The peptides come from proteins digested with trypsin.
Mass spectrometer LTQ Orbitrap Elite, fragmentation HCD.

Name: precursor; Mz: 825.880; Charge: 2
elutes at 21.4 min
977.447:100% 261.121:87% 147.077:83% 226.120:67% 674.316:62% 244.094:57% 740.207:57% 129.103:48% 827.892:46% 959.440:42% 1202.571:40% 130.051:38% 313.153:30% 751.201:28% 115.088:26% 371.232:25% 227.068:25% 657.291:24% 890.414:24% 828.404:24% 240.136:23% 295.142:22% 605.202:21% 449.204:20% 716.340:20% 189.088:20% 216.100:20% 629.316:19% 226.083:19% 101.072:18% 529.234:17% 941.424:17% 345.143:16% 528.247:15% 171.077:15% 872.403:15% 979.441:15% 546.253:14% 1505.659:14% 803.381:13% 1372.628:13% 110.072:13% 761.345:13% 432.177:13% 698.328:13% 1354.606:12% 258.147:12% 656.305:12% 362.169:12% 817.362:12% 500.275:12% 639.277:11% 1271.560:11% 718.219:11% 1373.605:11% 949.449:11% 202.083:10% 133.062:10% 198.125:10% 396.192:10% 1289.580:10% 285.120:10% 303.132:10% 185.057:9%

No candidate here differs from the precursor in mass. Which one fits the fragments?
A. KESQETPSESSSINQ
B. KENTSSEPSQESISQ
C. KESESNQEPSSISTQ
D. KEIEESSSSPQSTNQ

(D)
How many b and y ions does each candidate match? 4 for A, 2 for B, 2 for C and 16 for D.

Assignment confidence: 0.99
Assigned peaks: b9 (977.45), y2 (261.12), y1 (147.08), PQ internal (226.12), y6 (674.32), y2-NH3 (244.09), b9-H2O (959.44), b11 (1202.57), y1-NH3 (130.05), SPQ internal (313.15), b3 (371.23), y6-NH3 (657.29), b8 (890.41), b2-H2O (240.14), SPQ-H2O internal (295.14), y4 (449.20), b6 (716.34), ST internal (189.09), QS internal (216.10), b5 (629.32), Imm-Q (101.07), b10-NH3++ (529.23), y3-NH3 (345.14), PQSTN internal (528.25), ST-H2O internal (171.08), b8-H2O (872.40), b7 (803.38), b13-H2O (1372.63), y7 (761.35), y4-NH3 (432.18), b2 (258.15), y6-H2O (656.31), y3 (362.17), parent-NH3++ (817.36), b4 (500.28), b13-NH3 (1373.61), a9 (949.45), PQ-CO internal (198.13), b12 (1289.58), STN-H2O internal (285.12), STN internal (303.13)